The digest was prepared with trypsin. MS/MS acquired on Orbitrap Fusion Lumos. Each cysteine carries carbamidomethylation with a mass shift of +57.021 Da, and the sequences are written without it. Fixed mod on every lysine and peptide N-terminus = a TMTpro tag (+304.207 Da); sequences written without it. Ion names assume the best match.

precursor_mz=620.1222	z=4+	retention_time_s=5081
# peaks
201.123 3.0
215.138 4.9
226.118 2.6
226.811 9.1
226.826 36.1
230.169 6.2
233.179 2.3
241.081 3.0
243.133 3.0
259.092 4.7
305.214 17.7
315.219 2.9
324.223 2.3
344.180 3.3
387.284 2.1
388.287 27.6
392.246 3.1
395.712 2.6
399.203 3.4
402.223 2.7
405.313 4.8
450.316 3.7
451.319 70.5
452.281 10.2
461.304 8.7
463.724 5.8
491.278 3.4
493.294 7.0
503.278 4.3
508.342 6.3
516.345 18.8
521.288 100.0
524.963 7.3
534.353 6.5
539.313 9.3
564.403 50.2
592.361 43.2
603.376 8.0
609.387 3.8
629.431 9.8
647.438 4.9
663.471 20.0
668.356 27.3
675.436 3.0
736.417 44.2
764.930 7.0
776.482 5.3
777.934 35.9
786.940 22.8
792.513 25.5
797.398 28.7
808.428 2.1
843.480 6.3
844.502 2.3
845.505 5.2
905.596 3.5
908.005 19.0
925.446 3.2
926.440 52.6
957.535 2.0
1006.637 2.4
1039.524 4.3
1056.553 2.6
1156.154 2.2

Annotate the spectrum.
451.32 (y1+ +K), 564.40 (y2+ +L), 663.47 (y3+ +V), 792.51 (y4+ +E), 905.60 (y5+ +L), 1006.64 (y6+ +T), 452.28 (b1+ +F), 539.31 (b2+ +S), 668.36 (b3+ +E), 797.40 (b4+ +E), 926.44 (b5+ +E), 1039.52 (b6+ +L), 736.42 (b7++ +K), 786.94 (b8++ +T), 843.48 (b9++ +L), 908.01 (b10++ +E), 957.54 (b11++ +V), 777.93 (b8-H2O++), 215.14 (internal TL), 241.08 (internal EE-H2O), 243.13 (internal EL), 259.09 (internal EE), 344.18 (internal TLE), 516.35 (internal KT-H2O), 534.35 (internal KT), 629.43 (internal LKT-H2O), 647.44 (internal LKT), 675.44 (internal ELK), 776.48 (internal ELKT), 305.21 (whole tag)

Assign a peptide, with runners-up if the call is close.
FSEEELKTLEVLK
Confidence: near certain

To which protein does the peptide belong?
Uncharacterized protein (Bd0857, Q6MPJ6), residues 81 to 93.

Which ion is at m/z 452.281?
What appears at m/z 452.281 is b1+, namely the first residue (F), charge 1+.

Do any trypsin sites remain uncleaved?
The count is 1, after K7.

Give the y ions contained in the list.
y1, y2, y3, y4, y5 and y6.